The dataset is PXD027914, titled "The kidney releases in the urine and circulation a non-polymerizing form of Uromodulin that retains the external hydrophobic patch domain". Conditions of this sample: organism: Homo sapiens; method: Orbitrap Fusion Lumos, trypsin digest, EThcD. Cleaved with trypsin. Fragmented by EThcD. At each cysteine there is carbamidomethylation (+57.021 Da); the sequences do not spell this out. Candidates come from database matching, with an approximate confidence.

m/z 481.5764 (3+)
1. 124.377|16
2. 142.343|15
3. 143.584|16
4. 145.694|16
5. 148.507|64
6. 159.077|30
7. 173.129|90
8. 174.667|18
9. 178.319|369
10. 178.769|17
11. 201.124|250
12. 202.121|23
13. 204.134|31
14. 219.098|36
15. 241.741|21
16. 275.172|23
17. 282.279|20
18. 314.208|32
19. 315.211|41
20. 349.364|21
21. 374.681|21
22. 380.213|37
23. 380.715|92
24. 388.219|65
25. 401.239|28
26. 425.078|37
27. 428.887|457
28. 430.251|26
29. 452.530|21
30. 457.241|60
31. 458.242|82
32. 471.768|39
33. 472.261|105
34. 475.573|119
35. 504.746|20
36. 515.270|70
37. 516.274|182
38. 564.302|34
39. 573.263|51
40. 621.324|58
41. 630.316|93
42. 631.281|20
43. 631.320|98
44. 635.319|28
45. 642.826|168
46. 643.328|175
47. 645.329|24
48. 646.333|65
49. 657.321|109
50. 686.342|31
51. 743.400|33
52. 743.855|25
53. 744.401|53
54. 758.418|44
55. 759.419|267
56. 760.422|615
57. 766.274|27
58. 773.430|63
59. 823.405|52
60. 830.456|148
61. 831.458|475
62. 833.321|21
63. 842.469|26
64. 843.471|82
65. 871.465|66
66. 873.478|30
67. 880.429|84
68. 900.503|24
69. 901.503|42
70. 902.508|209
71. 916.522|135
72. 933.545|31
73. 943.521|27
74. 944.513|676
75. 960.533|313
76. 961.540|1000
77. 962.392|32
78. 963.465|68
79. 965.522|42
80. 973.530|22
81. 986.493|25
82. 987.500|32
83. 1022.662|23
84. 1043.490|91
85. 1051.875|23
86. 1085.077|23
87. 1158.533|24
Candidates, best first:
* GTPGQDLHGYNRK [very likely, 90%]
Modifications: none
Theoretical neutral mass: 1441.7062 Da
Mass error: +0.8 ppm
Order not fixed by the main ion series: G1-T2, P3-Q5, N11-R12
Peak labels: b2 = 159.08; z3 2+ = 201.12; z3 = 401.24; y11 3+ = 428.89; p-H2O 3+ = 475.57; z4 = 564.30; c6 = 573.26; z5 = 621.32; y11 2+ = 642.83; y11 2+ 13C = 643.33; c12 2+ = 657.32; c7 = 686.34; c8 = 823.41; z7 = 871.47; c9 = 880.43; z8 = 986.49; z8+H = 987.50; c10 = 1043.49